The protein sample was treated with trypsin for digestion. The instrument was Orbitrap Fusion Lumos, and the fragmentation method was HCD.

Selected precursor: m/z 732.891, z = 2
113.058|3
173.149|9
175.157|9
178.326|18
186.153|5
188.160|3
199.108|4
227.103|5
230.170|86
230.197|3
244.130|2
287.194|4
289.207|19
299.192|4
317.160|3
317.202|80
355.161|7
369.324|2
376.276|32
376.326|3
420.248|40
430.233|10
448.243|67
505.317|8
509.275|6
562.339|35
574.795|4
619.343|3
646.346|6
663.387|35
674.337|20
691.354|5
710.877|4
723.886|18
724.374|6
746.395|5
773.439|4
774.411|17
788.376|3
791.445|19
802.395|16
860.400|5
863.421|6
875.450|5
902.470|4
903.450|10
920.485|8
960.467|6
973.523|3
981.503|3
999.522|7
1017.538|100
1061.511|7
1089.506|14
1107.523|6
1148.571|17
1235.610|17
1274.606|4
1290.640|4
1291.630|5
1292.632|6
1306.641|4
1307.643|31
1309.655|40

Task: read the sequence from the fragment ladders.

The 2+ precursor at m/z 732.891 corresponds to a neutral mass of 1463.767 Da.

y ladder, read from the C-terminal end, beginning with water plus a proton (19.018):
y1 376.276: +357.258 = K(+229.16)
y2 505.317: +129.041 = E
y3 562.339: +57.022 = G
y4 663.387: +101.048 = T
y5 791.445: +128.058 = Q
y6 920.485: +129.040 = E
y7 1017.538: +97.053 = P
y8 1148.571: +131.033 = M
The whole peptide (MH+) lies 316.20 above the last y ion, matching S with the terminal +229.16

Start at 1.007 (a proton) and follow the b series from the N-terminus:
b1 317.202: +316.195 = S with the terminal +229.16
b2 448.243: +131.041 = M
b4 674.337: +226.094 = a gap that could be E + P
b5 802.395: +128.058 = Q
b6 903.450: +101.055 = T
b7 960.467: +57.017 = G
b8 1089.506: +129.039 = E
Step from the final b ion to the whole peptide (MH+ - H2O): 357.26 = K(+229.16)

The matching sequence is [TMT6plex]-SMPEQTGEK[TMT6plex], which has a calculated mass of 1463.770 Da.

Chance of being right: 99%
Ion assignments:
199.11 → int(PE-CO)
227.10 → int(PE)
230.17 → tag ion
289.21 → a1
317.20 → b1
355.16 → int(PEQ)
376.28 → y1
420.25 → a2
430.23 → b2-H2O
448.24 → b2
505.32 → y2
509.28 → y7²⁺
562.34 → y3
574.80 → y8²⁺
646.35 → a4
663.39 → y4
674.34 → b4
723.89 → p-H2O²⁺
724.37 → p-NH3²⁺
773.44 → y5-H2O
774.41 → y5-NH3
791.45 → y5
802.40 → b5
875.45 → a6
902.47 → y6-H2O
903.45 → b6
920.49 → y6
960.47 → b7
999.52 → y7-H2O
1017.54 → y7
1061.51 → a8
1089.51 → b8
1148.57 → y8